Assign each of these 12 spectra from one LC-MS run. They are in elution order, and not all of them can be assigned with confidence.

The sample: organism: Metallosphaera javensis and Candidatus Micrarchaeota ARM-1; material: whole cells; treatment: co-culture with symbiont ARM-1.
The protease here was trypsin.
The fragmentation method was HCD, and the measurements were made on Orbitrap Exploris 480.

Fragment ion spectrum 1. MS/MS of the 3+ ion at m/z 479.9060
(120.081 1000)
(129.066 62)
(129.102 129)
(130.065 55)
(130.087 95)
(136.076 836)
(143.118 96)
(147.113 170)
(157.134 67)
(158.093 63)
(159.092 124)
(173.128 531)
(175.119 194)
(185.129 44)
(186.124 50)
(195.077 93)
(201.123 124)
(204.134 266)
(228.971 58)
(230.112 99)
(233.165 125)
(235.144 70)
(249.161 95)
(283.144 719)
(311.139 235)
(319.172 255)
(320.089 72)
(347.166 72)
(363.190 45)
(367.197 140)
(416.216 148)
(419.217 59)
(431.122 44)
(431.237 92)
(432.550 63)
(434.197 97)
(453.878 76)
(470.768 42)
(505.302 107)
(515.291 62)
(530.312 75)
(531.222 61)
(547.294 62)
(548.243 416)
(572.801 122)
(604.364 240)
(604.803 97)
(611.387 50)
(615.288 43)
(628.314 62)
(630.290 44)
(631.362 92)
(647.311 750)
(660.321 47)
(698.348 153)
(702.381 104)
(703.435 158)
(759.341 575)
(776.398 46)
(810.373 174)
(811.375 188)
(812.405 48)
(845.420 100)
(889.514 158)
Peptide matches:
#1 TQDGM(ox)WVVK(me)TDK | doubtful
Peak labels: y1 = 147.11 | y3 = 363.19 | y4 = 505.30 | y5 = 604.36 | y6 = 703.44 | y7 = 889.51 | y9++ = 547.29 | y10++ = 604.80 | b2 = 230.11 | y1-H2O = 129.10 | y1-NH3 = 130.09 | y9-CH4SO++ = 515.29 | y10-CH4SO++ = 572.80 | y11-NH3++ = 660.32 | imm. W = 159.09

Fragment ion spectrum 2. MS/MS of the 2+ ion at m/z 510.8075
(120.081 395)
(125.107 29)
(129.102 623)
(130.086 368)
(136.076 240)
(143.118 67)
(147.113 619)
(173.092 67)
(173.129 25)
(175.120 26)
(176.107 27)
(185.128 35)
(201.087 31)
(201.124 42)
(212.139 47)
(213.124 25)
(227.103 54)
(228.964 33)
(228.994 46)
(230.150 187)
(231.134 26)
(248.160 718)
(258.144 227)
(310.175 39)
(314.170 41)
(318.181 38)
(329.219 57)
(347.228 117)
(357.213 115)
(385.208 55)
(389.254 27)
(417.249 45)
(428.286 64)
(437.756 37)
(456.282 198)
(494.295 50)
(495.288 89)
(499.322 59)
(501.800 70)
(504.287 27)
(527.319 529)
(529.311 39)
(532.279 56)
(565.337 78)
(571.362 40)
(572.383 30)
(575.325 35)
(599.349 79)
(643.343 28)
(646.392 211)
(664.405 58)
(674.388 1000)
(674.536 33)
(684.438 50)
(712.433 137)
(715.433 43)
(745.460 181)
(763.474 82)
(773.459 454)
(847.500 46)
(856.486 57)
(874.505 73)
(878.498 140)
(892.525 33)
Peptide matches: unidentified

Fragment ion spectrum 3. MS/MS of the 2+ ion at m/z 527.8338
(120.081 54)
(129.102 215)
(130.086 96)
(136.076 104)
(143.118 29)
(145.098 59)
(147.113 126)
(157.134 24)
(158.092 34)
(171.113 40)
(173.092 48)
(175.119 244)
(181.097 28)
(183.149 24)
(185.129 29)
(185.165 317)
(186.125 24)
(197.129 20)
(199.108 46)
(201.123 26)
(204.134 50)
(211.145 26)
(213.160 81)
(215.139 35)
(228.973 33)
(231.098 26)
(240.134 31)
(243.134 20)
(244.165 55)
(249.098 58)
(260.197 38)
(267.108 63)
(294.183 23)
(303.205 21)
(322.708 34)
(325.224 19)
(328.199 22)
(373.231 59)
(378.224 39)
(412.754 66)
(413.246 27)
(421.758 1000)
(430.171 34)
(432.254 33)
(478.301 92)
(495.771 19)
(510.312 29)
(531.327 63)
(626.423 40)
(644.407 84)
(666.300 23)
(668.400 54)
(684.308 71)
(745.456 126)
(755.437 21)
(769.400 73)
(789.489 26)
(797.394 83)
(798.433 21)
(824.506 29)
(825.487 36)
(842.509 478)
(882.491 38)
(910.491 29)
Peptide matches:
#1 VLPTLVK(me)DR | tentative
#2 VLPTLVKD(me)R | doubtful
The fragments leave the site open.
Peak labels (top candidate): y1 = 175.12 | y3 = 432.25 | y4 = 531.33 | y5 = 644.41 | y5++ = 322.71 | y6 = 745.46 | y6++ = 373.23 | y7 = 842.51 | y7++ = 421.76 | y8++ = 478.30 | b2 = 213.16 | y1-NH3 = 158.09 | y7-NH3 = 825.49 | y7-H2O++ = 412.75 | y7-NH3++ = 413.25 | a2 = 185.17 | int. PT-CO = 171.11 | int. PT-H2O = 181.10 | int. LP-CO = 183.15 | int. TL-H2O = 197.13 | int. PT = 199.11 | int. LP = 211.15 | int. TL = 215.14 | int. PTLVK(me)D = 668.40

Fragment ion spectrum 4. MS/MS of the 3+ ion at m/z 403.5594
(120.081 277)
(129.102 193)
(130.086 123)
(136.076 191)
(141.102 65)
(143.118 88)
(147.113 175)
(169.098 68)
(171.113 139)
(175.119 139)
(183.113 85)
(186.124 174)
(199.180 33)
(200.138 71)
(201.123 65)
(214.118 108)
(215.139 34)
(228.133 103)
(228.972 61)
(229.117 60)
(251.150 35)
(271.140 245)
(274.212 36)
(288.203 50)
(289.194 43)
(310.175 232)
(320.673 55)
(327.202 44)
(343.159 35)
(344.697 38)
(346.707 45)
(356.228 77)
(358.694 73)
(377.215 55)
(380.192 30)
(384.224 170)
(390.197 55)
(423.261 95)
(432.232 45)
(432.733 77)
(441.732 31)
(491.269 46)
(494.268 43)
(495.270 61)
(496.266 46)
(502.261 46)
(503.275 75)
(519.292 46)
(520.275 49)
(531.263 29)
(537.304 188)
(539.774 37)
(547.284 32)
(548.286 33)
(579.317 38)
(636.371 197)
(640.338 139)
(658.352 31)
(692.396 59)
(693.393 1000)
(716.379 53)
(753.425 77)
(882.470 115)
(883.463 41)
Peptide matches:
#1 LNVEIHLNT(fo)K | fairly confident
Mass error: +0.2 ppm; Residues the ladder does not order: N8-T9
Peak labels: y1 = 147.11 | y3 = 390.20 | y4 = 503.28 | y5 = 640.34 | y5++ = 320.67 | y6 = 753.43 | y6++ = 377.22 | y7 = 882.47 | y7++ = 441.73 | y8++ = 491.27 | y9++ = 548.29 | b2 = 228.13 | b3 = 327.20 | y1-H2O = 129.10 | y1-NH3 = 130.09 | y7-H2O++ = 432.73 | y9-NH3++ = 539.77 | b3-NH3 = 310.18 | a2 = 200.14 | int. NVE = 343.16 | int. EIH = 380.19

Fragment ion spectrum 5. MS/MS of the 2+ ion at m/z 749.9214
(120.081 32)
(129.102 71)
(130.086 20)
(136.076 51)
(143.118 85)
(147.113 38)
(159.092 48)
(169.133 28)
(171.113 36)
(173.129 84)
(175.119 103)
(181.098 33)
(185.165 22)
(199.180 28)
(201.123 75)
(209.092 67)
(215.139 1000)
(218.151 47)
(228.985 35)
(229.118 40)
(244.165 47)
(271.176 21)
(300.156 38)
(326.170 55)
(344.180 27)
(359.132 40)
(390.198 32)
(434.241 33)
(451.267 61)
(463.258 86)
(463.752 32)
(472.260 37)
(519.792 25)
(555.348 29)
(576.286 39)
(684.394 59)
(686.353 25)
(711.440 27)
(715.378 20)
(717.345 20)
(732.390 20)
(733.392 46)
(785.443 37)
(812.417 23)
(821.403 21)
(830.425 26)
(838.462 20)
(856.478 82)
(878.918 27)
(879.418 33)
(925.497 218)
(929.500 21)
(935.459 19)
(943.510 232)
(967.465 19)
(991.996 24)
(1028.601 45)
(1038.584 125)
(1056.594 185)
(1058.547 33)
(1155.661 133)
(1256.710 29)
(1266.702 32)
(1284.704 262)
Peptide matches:
#1 IIK(me)GEETASIVEPV | leaning
#2 IIKGE(me)ETASIVEPV | doubtful
The fragments leave the site open.
Peak labels (top candidate): y2 = 215.14 | y3 = 344.18 | b5 = 555.35 | b6 = 684.39 | b7 = 785.44 | b8 = 856.48 | b9 = 943.51 | b9++ = 472.26 | b10 = 1056.59 | b11 = 1155.66 | b12 = 1284.70 | y3-H2O = 326.17 | b8-H2O = 838.46 | b9-H2O = 925.50 | b9-H2O++ = 463.26 | b10-H2O = 1038.58 | b10-H2O++ = 519.79 | b12-H2O = 1266.70 | a2 = 199.18 | a10 = 1028.60 | a12 = 1256.71 | int. SI-CO = 173.13 | int. SI = 201.12 | int. VE = 229.12

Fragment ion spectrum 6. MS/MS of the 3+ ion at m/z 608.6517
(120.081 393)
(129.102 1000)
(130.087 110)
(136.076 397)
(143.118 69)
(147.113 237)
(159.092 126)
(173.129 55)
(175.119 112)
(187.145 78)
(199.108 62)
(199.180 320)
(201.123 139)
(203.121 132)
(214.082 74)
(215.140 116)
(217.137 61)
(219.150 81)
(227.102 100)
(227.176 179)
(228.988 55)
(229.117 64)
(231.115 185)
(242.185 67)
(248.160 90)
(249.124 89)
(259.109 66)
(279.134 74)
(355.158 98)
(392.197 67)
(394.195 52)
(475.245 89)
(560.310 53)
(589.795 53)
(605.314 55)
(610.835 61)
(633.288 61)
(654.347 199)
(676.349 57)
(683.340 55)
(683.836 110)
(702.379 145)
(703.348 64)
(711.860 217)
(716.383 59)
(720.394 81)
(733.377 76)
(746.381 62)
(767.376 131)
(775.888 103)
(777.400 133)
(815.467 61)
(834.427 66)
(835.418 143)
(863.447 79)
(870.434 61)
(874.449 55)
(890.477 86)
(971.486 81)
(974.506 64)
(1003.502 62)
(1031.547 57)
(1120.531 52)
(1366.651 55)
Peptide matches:
#1 ILMVTSSGGHVYDLTTK picked at isotope +2 | leaning
Peak labels: y1 = 147.11 | y2 = 248.16 | y13++ = 683.34 | b2 = 227.18 | y1-H2O = 129.10 | y1-NH3 = 130.09 | a2 = 199.18 | imm. Y = 136.08 | y13++ iso1 = 683.84

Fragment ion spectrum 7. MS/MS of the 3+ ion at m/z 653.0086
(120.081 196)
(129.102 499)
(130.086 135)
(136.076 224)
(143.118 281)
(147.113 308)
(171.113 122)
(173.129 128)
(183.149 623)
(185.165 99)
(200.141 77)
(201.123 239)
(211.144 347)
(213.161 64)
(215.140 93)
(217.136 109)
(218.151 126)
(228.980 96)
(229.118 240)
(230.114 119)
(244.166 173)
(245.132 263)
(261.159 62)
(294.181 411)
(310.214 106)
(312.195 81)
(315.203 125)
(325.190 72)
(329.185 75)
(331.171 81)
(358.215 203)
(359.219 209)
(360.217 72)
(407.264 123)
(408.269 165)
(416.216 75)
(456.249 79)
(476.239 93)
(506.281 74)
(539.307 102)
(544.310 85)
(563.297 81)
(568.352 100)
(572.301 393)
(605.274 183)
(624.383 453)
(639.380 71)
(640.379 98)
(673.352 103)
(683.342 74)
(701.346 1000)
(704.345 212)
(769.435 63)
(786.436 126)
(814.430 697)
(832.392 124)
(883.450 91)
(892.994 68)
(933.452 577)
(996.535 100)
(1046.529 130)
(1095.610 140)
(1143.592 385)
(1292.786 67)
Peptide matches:
#1 VKGDGTE(me)IPITQVEEEAK | tentative
#2 VKGD(me)GTEIPITQVEEEAK | doubtful
#3 VK(me)GDGTEIPITQVEEEAK | doubtful
The fragments leave the site open.
Peak labels (top candidate): y1 = 147.11 | y2 = 218.15 | y4 = 476.24 | y5 = 605.27 | y6 = 704.35 | y7 = 832.39 | y8 = 933.45 | y9 = 1046.53 | y10 = 1143.59 | y10++ = 572.30 | b7 = 701.35 | b8 = 814.43 | b9++ = 456.25 | y1-H2O = 129.10 | y1-NH3 = 130.09 | y2-H2O = 200.14 | y2-NH3 = 201.12 | y3-H2O = 329.19 | y10-H2O++ = 563.30 | b2-NH3 = 211.14 | b7-H2O = 683.34 | a7 = 673.35 | a8 = 786.44 | int. IT = 215.14 | int. VE = 229.12 | int. TQ = 230.11

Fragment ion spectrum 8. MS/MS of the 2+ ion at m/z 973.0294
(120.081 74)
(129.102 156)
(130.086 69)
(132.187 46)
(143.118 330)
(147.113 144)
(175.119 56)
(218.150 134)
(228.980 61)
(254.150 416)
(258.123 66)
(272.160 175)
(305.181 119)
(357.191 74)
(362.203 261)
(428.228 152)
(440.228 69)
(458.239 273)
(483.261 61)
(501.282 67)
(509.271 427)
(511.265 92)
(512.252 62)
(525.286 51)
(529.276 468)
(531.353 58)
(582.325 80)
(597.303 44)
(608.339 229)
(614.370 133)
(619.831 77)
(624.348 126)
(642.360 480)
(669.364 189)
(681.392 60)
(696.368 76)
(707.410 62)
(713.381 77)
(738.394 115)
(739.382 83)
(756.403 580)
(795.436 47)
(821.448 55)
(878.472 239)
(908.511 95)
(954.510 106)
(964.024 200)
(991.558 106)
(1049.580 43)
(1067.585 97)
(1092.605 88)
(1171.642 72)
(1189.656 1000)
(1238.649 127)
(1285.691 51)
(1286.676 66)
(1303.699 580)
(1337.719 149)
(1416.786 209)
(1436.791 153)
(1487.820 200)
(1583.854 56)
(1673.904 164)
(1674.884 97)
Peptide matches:
#1 EK(me)WAINPTLGNVVFGSAK | fairly confident
Mass error: -1.4 ppm; Residues the ladder does not order: none
Peak labels: y1 = 147.11 | y2 = 218.15 | y3 = 305.18 | y4 = 362.20 | y5 = 509.27 | y6 = 608.34 | y7 = 707.41 | y8 = 821.45 | y9 = 878.47 | y10 = 991.56 | y11 = 1092.61 | y12 = 1189.66 | y13 = 1303.70 | y14 = 1416.79 | y15 = 1487.82 | y16 = 1673.90 | y17++ = 908.51 | b2 = 272.16 | b3 = 458.24 | b4 = 529.28 | b5 = 642.36 | b6 = 756.40 | b8 = 954.51 | b9 = 1067.59 | b11 = 1238.65 | b11++ = 619.83 | b12 = 1337.72 | b12++ = 669.36 | b13 = 1436.79 | b14 = 1583.85 | y1-H2O = 129.10 | y1-NH3 = 130.09 | y12-H2O = 1171.64 | y13-H2O = 1285.69 | y13-NH3 = 1286.68 | b2-H2O = 254.15 | b3-H2O = 440.23 | b4-H2O = 511.27 | b4-NH3 = 512.25 | b5-H2O = 624.35 | b6-H2O = 738.39 | b6-NH3 = 739.38 | b9-H2O = 1049.58 | a4 = 501.28 | a5 = 614.37 | precursor-H2O++ = 964.02 | int. WA = 258.12 | int. PTLGNV = 582.33 | imm. F = 120.08

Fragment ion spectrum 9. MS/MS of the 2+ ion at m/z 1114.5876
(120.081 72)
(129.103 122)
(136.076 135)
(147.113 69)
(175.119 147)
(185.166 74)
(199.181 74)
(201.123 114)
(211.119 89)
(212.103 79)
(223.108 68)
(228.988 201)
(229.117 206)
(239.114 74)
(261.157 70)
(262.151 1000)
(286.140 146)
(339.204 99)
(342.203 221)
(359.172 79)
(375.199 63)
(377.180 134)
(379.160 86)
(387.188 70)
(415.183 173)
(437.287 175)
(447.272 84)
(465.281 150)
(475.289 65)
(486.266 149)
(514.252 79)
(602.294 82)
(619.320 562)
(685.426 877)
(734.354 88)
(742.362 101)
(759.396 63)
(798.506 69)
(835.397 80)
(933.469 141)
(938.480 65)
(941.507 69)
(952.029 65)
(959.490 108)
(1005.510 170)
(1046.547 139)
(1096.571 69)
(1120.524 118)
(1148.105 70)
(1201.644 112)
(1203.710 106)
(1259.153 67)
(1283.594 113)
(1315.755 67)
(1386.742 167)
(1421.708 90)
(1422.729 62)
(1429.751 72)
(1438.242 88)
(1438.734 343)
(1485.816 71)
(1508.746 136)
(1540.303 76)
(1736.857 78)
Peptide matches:
#1 VEGEVLDVGC(cam)GNSLIPIQLSK picked at isotope +1 | confident
Residues the ladder does not order: V1-E2, L6-D7, G9-L14, P16-I17, Q18-S20
Peak labels: y1 = 147.11 | y4 = 475.29 | y6 = 685.43 | y7 = 798.51 | y13 = 1386.74 | y14 = 1485.82 | b2 = 229.12 | b3 = 286.14 | b4 = 415.18 | b5 = 514.25 | b7 = 742.36 | y1-H2O = 129.10 | a2 = 201.12 | a4 = 387.19 | int. PIQ = 339.20 | int. EVL = 342.20

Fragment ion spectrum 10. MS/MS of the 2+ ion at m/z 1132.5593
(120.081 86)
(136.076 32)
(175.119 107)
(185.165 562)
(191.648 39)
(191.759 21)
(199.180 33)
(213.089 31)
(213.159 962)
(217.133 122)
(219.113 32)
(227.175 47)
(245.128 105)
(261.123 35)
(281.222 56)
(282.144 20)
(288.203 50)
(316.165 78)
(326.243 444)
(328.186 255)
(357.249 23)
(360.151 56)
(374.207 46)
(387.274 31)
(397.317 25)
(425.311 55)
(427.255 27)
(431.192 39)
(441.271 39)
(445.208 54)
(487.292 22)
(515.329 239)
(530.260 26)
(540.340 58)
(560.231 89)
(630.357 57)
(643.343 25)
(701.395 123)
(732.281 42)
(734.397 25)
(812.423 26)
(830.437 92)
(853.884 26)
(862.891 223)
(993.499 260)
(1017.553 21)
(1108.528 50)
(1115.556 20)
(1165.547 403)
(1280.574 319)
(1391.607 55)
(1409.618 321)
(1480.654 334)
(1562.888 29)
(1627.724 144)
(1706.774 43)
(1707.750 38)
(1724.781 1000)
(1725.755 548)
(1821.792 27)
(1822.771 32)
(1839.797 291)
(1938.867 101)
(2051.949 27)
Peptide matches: unassigned

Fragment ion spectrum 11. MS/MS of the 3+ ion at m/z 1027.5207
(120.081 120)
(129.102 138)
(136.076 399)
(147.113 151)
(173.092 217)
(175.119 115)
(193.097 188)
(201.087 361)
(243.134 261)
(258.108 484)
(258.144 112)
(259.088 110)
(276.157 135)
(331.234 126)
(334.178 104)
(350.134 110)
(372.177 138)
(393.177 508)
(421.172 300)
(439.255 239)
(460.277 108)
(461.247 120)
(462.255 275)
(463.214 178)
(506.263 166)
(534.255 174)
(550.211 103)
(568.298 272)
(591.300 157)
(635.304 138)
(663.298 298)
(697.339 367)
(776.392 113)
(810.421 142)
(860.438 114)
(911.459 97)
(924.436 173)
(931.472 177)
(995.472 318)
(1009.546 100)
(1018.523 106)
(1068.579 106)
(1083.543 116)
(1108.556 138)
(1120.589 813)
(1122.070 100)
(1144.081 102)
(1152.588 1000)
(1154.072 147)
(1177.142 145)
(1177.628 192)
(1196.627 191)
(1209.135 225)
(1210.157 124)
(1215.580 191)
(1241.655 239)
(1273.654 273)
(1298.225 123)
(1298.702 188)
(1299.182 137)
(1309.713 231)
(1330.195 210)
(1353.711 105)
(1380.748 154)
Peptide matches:
#1 AEGYIEIPSNLDRVETALIASM(ox)VESVEK picked at isotope +1 | confident
Residues the ladder does not order: A1-E2, P8-L18, M22-V23, S25-V26
Peak labels: y1 = 147.11 | y2 = 276.16 | y4 = 462.26 | y5 = 591.30 | y8 = 924.44 | y9 = 995.47 | y10 = 1108.56 | y21++ = 1152.59 | y22++ = 1209.14 | y23++ = 1273.65 | y24++ = 1330.20 | b2 = 201.09 | b3 = 258.11 | b4 = 421.17 | b5 = 534.26 | b6 = 663.30 | b21++ = 1122.07 | y1-H2O = 129.10 | y2-H2O = 258.14 | y8-CH4SO = 860.44 | y9-CH4SO = 931.47 | y21-CH4SO++ = 1120.59 | y21-NH3++ = 1144.08 | y23-CH4SO++ = 1241.66 | a2 = 173.09 | a4 = 393.18 | a5 = 506.26 | a6 = 635.30 | int. IE = 243.13 | int. GYI = 334.18 | int. EGY = 350.13 | imm. Y = 136.08

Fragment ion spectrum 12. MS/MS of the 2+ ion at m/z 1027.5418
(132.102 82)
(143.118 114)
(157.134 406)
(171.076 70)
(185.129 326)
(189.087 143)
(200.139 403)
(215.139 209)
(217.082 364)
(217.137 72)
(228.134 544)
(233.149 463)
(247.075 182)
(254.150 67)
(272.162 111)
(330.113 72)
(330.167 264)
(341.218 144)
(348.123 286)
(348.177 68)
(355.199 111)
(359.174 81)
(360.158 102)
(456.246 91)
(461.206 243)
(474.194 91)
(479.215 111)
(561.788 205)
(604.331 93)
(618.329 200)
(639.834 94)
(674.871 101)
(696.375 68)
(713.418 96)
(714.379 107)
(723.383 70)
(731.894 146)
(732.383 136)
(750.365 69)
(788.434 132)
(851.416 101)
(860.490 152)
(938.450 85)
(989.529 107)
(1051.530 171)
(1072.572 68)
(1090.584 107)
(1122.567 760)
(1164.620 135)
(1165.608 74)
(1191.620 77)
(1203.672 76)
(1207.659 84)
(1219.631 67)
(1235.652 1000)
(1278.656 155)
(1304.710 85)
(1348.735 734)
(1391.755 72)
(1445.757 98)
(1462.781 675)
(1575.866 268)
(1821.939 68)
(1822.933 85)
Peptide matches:
#1 ALSTTEFTK(me)ELINIMDTL | leaning
#2 ALSTTEFTKE(me)LINIMDTL | doubtful
The fragments leave the site open.
Peak labels (top candidate): y1 = 132.10 | y2 = 233.15 | y3 = 348.18 | y4 = 479.22 | y10 = 1203.67 | y11 = 1304.71 | b2 = 185.13 | b3 = 272.16 | b7 = 750.37 | b8 = 851.42 | b10 = 1122.57 | b10++ = 561.79 | b11 = 1235.65 | b11++ = 618.33 | b12 = 1348.74 | b12++ = 674.87 | b13 = 1462.78 | b13++ = 731.89 | b14 = 1575.87 | b14++ = 788.43 | b16 = 1821.94 | y2-H2O = 215.14 | y3-H2O = 330.17 | y4-H2O = 461.21 | b3-H2O = 254.15 | b4-H2O = 355.20 | b5-H2O = 456.25 | b13-NH3 = 1445.76 | b13-NH3++ = 723.38 | a2 = 157.13 | a11 = 1207.66 | int. ST-H2O = 171.08 | int. ST = 189.09 | int. IN-CO = 200.14 | int. DT = 217.08 | int. IN = 228.13 | int. MD = 247.08 | int. MDT-H2O = 330.11 | int. LIN = 341.22 | int. MDT = 348.12 | int. NIM = 359.17 | int. IMD = 360.16 | b16 iso1 = 1822.93